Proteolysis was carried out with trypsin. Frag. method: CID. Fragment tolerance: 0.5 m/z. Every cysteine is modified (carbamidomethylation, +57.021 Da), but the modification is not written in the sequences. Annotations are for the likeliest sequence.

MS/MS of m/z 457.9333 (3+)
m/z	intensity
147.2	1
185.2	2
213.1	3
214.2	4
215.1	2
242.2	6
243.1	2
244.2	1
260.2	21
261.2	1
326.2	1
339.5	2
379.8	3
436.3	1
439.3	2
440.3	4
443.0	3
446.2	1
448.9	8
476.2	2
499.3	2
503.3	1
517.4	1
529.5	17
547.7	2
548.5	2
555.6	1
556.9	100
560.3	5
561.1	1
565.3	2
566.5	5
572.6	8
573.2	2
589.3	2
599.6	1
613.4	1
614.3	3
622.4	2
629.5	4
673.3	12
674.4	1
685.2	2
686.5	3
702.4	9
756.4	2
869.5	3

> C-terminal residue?
Lysine, K.

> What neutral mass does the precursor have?
It is 1370.778 Da, since (m/z − 1.00728) × 3 gives that value.

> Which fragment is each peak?
556.9 y10^2+ or b11^2+, 260.2 y2, 673.3 y6, 614.3 y11^2+, 674.4 y6 iso1

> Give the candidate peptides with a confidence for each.
SGDKIPTDGKILK (very strong, 99%)

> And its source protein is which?
P-type Cu(+) transporter (G6Y24_02320, A0A6M1XM49), residues 42 to 54.

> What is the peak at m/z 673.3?
The ion at m/z 673.3 is y6, corresponding to the last 6 residues (DGKILK), charge 1+.